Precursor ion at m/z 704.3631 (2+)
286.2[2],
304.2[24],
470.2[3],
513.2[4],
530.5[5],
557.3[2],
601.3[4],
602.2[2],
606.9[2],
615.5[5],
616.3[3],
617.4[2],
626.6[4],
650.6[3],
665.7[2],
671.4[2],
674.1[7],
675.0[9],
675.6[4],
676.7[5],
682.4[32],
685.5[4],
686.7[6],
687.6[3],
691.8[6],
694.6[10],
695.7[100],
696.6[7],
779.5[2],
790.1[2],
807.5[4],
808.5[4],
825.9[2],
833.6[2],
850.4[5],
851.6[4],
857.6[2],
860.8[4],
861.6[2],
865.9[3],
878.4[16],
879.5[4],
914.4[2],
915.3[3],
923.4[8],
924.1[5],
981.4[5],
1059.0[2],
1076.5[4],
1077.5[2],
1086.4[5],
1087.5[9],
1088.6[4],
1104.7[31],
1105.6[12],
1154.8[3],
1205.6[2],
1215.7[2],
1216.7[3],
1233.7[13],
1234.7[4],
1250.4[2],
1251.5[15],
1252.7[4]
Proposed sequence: RPAMTHLAPEER [almost certain, 99%]
Mods: none | Mass error: +2.0 ppm | Matched intensity: 59% | Bond coverage: 8 of 11
Fragment ions: y2-H2O (286.2), y2 (304.2), y4 (530.5), b5 (557.3), y5 (601.3), y5 isotope (602.2), b6 (694.6), precursor-H2O 2+ (695.7), a7 (779.5), b7 (807.5), b8 (878.4), b8 isotope (879.5), b10-NH3 (1087.5), b10-NH3 isotope (1088.6), b10 (1104.7), b10 isotope (1105.6), y10 (1154.8), b11-H2O (1215.7), b11-NH3 (1216.7), b11 (1233.7), y11 (1251.5), y11 isotope (1252.7)

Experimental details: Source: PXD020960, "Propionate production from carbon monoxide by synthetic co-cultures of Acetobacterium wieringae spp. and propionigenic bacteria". Species listed for the study: Acetobacterium wieringae and Anaerotignum neopropionicum DSM 3847. Experimental condition: strain: Acetobacterium wieringae strain JM + Anaerotignum neopropionicum DSM 3847; material: cell pellet; treatment: carbon monoxide with 20 mM acetate; medium: basal medium with 1 mM formate, 0.1 g/L yeast extract, 20 mM acetate, CO/N2/CO2 (50:30:20) headspace; time: day 4; extract: SDS lysate, in-gel trypsin digest; fraction: gel slice 1. The proteins had been digested by trypsin. Setup: LTQ Orbitrap, CID. Expect fragment mass errors of up to 0.5 m/z.